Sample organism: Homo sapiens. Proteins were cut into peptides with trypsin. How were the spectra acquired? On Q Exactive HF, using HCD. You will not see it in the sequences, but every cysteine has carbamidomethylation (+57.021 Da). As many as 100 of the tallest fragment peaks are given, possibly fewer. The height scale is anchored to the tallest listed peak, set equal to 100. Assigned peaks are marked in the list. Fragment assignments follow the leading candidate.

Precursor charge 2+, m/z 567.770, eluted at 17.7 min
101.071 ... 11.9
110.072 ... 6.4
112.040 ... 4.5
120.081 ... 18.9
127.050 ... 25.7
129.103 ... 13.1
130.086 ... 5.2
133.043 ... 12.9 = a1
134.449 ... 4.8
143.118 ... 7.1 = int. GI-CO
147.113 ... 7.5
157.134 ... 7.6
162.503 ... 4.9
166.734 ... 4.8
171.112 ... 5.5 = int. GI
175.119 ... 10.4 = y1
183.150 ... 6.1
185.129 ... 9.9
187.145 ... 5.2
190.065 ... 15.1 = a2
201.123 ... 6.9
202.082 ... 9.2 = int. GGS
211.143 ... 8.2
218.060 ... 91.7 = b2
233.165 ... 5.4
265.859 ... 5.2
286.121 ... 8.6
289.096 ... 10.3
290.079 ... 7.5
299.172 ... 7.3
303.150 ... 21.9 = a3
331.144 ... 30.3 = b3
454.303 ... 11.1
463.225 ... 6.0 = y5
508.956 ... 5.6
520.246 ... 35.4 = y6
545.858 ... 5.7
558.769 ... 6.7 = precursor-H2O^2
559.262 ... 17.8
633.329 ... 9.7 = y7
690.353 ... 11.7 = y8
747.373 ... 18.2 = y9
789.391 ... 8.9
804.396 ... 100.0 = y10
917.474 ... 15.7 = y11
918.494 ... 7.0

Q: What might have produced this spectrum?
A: {"CGIGGGIGGGSSR": "secure, 99%"}

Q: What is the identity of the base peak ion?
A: m/z: 804.396 | Ion: y10 | Description: the last 10 residues (GGGIGGGSSR), charge 1+

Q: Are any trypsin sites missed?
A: Zero missed sites.

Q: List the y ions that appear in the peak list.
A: y1, y5, y6, y7, y8, y9, y10 and y11.